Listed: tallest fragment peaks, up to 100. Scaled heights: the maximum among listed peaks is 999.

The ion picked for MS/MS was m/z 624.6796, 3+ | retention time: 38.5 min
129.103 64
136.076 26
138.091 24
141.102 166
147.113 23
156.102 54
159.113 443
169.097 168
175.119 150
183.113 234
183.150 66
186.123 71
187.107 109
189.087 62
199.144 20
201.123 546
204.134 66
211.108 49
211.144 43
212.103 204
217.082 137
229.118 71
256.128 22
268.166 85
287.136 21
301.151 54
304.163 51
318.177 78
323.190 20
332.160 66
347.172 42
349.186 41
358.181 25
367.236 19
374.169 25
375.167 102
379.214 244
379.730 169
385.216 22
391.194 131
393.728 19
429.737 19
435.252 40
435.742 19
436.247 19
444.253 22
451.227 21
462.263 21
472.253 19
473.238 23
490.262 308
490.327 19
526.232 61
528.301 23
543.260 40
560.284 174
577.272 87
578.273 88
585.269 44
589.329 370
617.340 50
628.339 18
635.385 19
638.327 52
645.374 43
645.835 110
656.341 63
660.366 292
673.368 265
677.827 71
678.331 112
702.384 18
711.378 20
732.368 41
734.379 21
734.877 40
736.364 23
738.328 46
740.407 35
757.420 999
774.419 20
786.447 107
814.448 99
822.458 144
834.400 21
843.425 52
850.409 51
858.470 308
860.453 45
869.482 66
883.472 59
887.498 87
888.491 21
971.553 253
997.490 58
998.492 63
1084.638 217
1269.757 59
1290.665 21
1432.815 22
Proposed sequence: EVPNYK(cam)LITPAVVSER
Confidence: 90%
Formula: C84H138N22O26; Calculated monoisotopic mass: 1871.0153 Da; Mass error: +0.9 ppm; Bond coverage: 13 of 15; Species: Homo sapiens; Measured neutral mass: 1871.017 Da
Fragment matches: 136.076 -> immonium Y; 141.102 -> internal-PA-CO; 159.113 -> internal-VS-CO; 169.097 -> internal-PA; 175.119 -> y1+; 187.107 -> internal-VS; 189.087 -> internal-SE-CO; 199.144 -> internal-VV; 201.123 -> a2+; 211.108 -> b2-H2O+; 212.103 -> internal-PN; 217.082 -> internal-SE; 229.118 -> b2+; 268.166 -> internal-PAV; 287.136 -> y2-NH3+; 304.163 -> y2+; 349.186 -> internal-YK(cam); 367.236 -> internal-PAVV; 374.169 -> y3-NH3+; 375.167 -> internal-PNY; 379.214 -> y7++; 391.194 -> y3+; 429.737 -> y8++; 472.253 -> y4-H2O+; 473.238 -> y4-NH3+; 490.262 -> y4+; 560.284 -> internal-PNYK(cam); 585.269 -> b5-H2O+; 589.329 -> y5+; 635.385 -> y11++; 660.366 -> y6+; 673.368 -> internal-PNYK(cam)L; 757.420 -> y7+; 786.447 -> internal-PNYK(cam)LI; 822.458 -> y14++; 858.470 -> y8+; 883.472 -> b7-H2O+; 971.553 -> y9+; 1084.638 -> y10+; 1269.757 -> y11+; 1432.815 -> y12+

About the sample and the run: Source species: Homo sapiens. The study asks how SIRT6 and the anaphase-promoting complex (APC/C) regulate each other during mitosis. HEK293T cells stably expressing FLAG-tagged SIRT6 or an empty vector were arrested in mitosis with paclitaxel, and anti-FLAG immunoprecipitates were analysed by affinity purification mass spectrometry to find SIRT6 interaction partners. Sample conditions: strain: HEK293T; material: cells; treatment: paclitaxel (mitotic arrest); time: mitosis; medium: DMEM with 10% fetal bovine serum; extract: anti-FLAG immunoprecipitation, in-gel digest. Proteins were cut into peptides with trypsin. For these measurements the instrument was Q Exactive HF and fragmentation was done by HCD.